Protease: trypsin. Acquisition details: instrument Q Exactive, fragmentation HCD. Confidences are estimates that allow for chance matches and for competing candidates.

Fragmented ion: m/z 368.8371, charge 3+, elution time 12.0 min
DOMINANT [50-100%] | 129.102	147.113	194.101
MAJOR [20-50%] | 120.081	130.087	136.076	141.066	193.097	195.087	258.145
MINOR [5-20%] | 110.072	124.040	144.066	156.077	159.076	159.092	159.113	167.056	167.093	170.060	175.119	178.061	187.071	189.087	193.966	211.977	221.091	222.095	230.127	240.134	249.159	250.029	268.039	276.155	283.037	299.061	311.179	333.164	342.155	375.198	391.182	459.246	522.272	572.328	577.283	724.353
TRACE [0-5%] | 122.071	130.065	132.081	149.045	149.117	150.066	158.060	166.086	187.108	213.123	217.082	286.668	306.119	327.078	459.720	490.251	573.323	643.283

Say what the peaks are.
147.11 y1 +K, 276.16 y2 +E, 391.18 y3 +D, 490.25 y4 +V, 577.28 y5 +S, 724.35 y6 +F, 459.72 y8(2+) +GH, 187.07 b2 +GE, 129.10 y1-18, 130.09 y1-17, 258.15 y2-18, 159.08 a2, 342.16 GHF internal, 110.07 imm. H, 120.08 imm. F

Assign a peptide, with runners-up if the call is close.
GEGHFSVDEK
Estimated confidence: confident

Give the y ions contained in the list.
y1, y2, y3, y4, y5, y6 and y8.